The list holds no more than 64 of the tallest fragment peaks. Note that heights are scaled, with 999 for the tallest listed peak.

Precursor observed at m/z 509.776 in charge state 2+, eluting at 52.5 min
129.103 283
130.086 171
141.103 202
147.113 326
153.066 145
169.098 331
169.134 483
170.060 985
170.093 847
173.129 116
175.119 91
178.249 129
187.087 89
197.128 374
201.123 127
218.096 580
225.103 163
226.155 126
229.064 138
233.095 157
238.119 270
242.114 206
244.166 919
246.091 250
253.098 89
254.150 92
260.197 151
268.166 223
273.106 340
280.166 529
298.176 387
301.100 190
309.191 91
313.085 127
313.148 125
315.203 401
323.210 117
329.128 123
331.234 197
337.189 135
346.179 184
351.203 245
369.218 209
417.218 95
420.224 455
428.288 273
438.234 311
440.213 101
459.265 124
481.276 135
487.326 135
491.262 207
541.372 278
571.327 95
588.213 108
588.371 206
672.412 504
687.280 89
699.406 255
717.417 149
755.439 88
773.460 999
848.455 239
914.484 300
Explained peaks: 147.11 y1 +K, 244.17 y2 +P, 315.20 y3 +A, 428.29 y4 +L, 541.37 y5 +I, 672.41 y6 +M, 773.46 y7 +T, 246.09 b2 +NM, 129.10 y1-H2O, 130.09 y1-NH3, 226.16 y2-H2O, 298.18 y3-NH3, 229.06 b2-NH3, 329.13 b3-H2O, 218.10 a2, 346.18 int. TMI, 459.27 int. TMIL
Proposed peptides:
#1 NMTMILAPK - near certain
PTMs: none; Elemental formula: C44H79N11O12S2; Matched intensity: 37%; Species: Moorella thermoacetica; Precursor neutral mass: 1017.537 Da

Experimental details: The origin of the sample is Moorella thermoacetica ATCC 39073. Digestion: trypsin. Precursors were fragmented using HCD; instrument: Orbitrap Fusion Lumos.